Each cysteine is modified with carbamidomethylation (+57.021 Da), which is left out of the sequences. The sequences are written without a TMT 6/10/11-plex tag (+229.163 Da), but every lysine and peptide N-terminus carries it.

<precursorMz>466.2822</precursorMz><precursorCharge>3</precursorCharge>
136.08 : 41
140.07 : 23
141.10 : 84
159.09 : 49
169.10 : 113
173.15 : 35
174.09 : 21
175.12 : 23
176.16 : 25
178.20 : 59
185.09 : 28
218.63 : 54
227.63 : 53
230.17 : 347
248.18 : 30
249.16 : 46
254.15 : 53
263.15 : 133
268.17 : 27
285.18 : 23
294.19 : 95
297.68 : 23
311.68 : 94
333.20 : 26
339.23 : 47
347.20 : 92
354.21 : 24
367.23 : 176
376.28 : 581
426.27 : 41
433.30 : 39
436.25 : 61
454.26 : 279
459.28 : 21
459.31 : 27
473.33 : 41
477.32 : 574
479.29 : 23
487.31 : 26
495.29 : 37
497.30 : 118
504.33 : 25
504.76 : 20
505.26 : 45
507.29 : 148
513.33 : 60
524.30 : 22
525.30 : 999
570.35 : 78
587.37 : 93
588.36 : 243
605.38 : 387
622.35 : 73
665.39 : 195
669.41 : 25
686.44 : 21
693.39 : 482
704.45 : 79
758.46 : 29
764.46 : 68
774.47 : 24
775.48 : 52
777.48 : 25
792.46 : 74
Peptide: HSAPAVQTK
Match probability: 99%
Competing matches: nothing close
Molecular formula: C56[13C]8H107N15[15N]2O17
Precursor error: +0.6 ppm
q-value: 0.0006
Cleavage: one end was not made by the enzyme
Peak identities: 376.28 y1, 477.32 y2, 605.38 y3, 704.45 y4, 775.48 y5, 367.23 b1, 454.26 b2, 227.63 b2^2, 525.30 b3, 263.15 b3^2, 622.35 b4, 311.68 b4^2, 693.39 b5, 347.20 b5^2, 792.46 b6, 459.31 y2-H2O, 587.37 y3-H2O, 588.36 y3-NH3, 294.19 y3-H2O^2, 686.44 y4-H2O, 758.46 y5-NH3, 436.25 b2-H2O, 218.63 b2-H2O^2, 507.29 b3-H2O, 254.15 b3-H2O^2, 339.23 a1, 426.27 a2, 497.30 a3, 665.39 a5, 764.46 a6, 141.10 AP-CO internal, 169.10 AP internal, 268.17 PAV internal, 230.17 cleaved tag

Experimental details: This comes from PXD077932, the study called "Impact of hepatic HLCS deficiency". Taxon: Mus musculus. The sample: run type: fraction series; material: liver; genotype: Hlcs floxed; time: 24 h fasted; tmt mix: eGFP-injected control and iCre-injected Hlcs liver knockout; fraction: 1. Digestion of the proteins employed trypsin. MS2 spectra: HCD, acquired on Orbitrap Fusion Lumos.